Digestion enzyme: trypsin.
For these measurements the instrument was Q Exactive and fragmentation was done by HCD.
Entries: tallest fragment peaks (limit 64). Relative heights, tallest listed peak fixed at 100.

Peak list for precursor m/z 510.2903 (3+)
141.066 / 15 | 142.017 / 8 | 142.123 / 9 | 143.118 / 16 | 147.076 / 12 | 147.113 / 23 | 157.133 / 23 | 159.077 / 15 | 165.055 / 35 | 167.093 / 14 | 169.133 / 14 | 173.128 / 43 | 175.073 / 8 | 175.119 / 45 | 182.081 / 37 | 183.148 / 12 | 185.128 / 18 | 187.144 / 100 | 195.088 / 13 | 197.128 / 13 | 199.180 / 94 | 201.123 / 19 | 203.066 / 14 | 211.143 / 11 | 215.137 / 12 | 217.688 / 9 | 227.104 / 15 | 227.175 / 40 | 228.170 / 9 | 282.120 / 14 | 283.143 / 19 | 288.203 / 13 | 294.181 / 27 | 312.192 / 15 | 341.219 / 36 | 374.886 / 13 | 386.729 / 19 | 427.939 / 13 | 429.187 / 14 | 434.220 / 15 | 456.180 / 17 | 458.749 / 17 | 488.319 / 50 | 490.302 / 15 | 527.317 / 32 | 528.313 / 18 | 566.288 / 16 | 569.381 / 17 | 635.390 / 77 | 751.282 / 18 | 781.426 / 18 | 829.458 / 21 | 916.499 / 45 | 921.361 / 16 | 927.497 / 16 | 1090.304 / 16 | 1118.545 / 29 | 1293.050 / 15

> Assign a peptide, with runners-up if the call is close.
LLLASDSGHFSLIR 0.90

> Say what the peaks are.
175.119 y1 +R
288.203 y2 +I
488.319 y4 +SL
635.390 y5 +F
386.729 y6 2+ +H
829.458 y7 +G
916.499 y8 +S
458.749 y8 2+
1118.545 y10 +SD
227.175 b2 +LL
199.180 a2
282.120 int SGH
429.187 int SGHF

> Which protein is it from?
CDP-diacylglycerol--serine O-phosphatidyltransferase (MMYC01_204002, A0A175W3G8), residues 31 to 44.

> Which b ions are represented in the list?
b2.

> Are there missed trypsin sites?
There are none.